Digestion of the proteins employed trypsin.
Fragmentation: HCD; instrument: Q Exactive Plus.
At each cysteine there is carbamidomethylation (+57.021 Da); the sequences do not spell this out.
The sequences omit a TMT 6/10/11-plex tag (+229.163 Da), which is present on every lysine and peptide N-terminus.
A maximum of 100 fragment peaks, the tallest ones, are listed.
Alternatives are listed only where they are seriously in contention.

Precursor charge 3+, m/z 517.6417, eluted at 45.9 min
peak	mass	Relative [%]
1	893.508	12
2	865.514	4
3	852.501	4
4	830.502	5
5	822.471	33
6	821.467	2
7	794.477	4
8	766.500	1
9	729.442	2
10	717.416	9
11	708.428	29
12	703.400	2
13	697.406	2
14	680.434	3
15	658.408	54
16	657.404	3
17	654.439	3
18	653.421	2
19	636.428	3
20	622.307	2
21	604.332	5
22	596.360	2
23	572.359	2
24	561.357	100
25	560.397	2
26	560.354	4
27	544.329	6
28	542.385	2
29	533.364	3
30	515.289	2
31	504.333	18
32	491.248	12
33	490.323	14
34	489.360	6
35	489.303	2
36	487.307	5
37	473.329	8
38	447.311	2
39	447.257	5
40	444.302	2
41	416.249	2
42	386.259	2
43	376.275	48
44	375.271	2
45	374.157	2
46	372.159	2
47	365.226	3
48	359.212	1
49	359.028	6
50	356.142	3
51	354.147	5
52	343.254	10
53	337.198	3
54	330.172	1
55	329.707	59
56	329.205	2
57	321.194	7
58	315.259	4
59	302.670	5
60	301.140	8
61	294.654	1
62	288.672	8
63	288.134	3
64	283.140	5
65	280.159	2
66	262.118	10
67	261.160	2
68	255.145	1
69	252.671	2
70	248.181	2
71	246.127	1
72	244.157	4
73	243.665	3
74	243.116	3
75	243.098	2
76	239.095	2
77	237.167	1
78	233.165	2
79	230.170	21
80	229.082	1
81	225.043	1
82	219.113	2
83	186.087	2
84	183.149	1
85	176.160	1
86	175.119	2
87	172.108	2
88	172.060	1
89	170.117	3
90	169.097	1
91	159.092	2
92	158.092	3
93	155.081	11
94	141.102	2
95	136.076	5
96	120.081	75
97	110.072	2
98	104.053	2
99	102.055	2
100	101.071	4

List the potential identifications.
#1 LFAFNAPGQK (0.99)

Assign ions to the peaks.
  561.36 b3
  120.08 immonium F
  329.71 y4^2
  658.41 y4
  376.28 y1
  822.47 b5
  708.43 b4
  230.17 cleaved tag
  504.33 y2
  490.32 b2
  893.51 b6
  155.08 internal PG
  262.12 internal FN
  343.25 b1
  321.19 y4-NH3^2
  544.33 y3-NH3
  283.14 internal NAP
  487.31 y2-NH3
  794.48 a5
  101.07 immonium Q
  315.26 a1
  865.51 a6
  244.16 y2-NH3^2
  680.43 a4
  365.23 y5^2
  158.09 internal NA-CO
  533.36 a3
  252.67 y2^2
  186.09 internal NA
  141.10 internal AP-CO
  219.11 internal FA
  729.44 y5
  169.10 internal AP

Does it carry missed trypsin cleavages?
No.